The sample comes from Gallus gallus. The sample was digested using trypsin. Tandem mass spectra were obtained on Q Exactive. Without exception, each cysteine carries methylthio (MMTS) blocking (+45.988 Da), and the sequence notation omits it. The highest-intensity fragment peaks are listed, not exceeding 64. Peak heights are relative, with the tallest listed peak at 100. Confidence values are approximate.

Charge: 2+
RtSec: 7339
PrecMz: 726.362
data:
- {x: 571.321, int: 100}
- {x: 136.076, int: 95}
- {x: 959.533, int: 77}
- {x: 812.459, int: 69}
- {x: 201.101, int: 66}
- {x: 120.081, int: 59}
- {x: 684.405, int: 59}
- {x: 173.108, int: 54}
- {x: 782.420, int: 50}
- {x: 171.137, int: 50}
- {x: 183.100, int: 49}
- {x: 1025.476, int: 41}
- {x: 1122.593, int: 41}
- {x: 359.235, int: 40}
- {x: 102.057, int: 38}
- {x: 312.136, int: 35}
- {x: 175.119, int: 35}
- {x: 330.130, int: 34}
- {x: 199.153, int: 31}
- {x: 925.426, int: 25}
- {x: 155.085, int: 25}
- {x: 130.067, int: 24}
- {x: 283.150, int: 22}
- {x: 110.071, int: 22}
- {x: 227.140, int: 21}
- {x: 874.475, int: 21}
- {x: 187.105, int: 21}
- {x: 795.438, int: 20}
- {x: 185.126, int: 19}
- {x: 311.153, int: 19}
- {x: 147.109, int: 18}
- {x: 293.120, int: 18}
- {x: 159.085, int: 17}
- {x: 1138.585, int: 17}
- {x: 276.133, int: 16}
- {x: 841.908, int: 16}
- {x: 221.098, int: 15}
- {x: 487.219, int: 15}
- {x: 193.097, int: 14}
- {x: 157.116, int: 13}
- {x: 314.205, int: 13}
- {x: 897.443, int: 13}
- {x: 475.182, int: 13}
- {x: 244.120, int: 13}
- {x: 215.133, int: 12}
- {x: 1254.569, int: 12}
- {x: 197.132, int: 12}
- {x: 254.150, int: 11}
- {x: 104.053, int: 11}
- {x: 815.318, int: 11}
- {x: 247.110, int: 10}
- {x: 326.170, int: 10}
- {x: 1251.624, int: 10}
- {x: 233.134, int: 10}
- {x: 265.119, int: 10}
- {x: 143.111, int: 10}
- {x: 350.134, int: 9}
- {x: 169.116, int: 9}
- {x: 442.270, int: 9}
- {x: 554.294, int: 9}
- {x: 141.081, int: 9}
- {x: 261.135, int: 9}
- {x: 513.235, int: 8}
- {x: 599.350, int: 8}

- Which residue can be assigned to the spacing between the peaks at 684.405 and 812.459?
  Subtraction gives 128.054, which matches the residue mass of glutamine (Q) (128.059).

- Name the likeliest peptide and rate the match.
  EAEYFQLPDLAR [99%]

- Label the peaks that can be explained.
  y5 at 571.321, immonium Y at 136.076, y8 at 959.533, y7 at 812.459, immonium F at 120.081, y6 at 684.405, y9 at 1122.593, y3 at 359.235, a1 at 102.057, y1 at 175.119, b3 at 330.130, y7-NH3 at 795.438, internal LA at 185.126, internal FQ at 276.133, b4-H2O at 475.182, internal LPD at 326.170, y10 at 1251.624, y5-NH3 at 554.294

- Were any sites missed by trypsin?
  Zero missed sites.